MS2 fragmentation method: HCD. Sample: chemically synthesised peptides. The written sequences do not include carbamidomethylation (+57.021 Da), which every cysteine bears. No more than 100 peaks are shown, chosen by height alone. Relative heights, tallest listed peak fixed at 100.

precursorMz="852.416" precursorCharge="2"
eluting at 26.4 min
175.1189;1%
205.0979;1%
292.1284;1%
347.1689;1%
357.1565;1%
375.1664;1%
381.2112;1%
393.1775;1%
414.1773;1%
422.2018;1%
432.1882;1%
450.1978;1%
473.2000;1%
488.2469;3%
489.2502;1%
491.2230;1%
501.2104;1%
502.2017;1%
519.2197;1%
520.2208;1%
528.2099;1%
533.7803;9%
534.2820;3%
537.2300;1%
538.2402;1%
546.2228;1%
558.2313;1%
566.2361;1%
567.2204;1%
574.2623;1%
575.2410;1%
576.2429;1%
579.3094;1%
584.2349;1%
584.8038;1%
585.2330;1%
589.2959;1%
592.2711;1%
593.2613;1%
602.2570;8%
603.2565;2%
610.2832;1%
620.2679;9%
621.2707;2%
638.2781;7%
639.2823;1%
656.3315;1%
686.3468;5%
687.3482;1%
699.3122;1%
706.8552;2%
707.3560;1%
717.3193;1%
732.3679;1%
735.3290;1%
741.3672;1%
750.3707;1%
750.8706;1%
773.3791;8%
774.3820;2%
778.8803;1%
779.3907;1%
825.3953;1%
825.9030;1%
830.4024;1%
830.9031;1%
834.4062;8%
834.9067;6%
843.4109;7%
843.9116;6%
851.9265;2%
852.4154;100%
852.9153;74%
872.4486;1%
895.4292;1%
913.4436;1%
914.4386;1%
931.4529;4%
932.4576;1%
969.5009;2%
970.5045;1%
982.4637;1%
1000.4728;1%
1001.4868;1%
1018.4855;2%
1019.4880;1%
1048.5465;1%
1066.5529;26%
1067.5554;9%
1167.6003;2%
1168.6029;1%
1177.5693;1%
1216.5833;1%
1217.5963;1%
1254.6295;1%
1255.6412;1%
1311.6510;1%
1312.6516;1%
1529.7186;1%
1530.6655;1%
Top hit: FGSTGSTPPVSPTPSER
Assignment confidence: secure, 99%
Molecular formula: C73H114N20O27 | Explained intensity: 89% | Order not fixed by the main ion series: P14-E16
Matched peaks: 175.1189 y1; 205.0979 b2; 292.1284 b3; 375.1664 b4-18; 381.2112 internal PPVS; 393.1775 b4; 422.2018 a5; 432.1882 b5-18; 450.1978 b5; 488.2469 y4; 489.2502 y4 isotope; 519.2197 b6-18; 520.2208 b6-18 isotope; 533.7803 y10(2+); 534.2820 y10(2+) isotope; 537.2300 b6; 579.3094 internal PPVSPT; 589.2959 y5; 610.2832 a7; 620.2679 b7-18; 621.2707 b7-18 isotope; 638.2781 b7; 639.2823 b7 isotope; 656.3315 y13(2+); 686.3468 y6; 687.3482 y6 isotope; 706.8552 y14(2+); 707.3560 y14(2+) isotope; 717.3193 b8-18; 735.3290 b8; 741.3672 y15-18(2+); 750.3707 y15(2+); 750.8706 y15(2+) isotope; 773.3791 y7; 774.3820 y7 isotope; 778.8803 y16(2+); 843.4109 precursor-18(2+); 843.9116 precursor-18(2+) isotope; 852.4154 precursor(2+); 852.9153 precursor(2+) isotope; 872.4486 y8; 913.4436 b10-18; 931.4529 b10; 932.4576 b10 isotope; 969.5009 y9; 970.5045 y9 isotope; 1000.4728 b11-18; 1018.4855 b11; 1019.4880 b11 isotope; 1048.5465 y10-18; 1066.5529 y10; 1067.5554 y10 isotope; 1167.6003 y11; 1168.6029 y11 isotope; 1216.5833 b13; 1217.5963 b13 isotope; 1254.6295 y12; 1255.6412 y12 isotope; 1311.6510 y13; 1312.6516 y13 isotope; 1529.7186 b16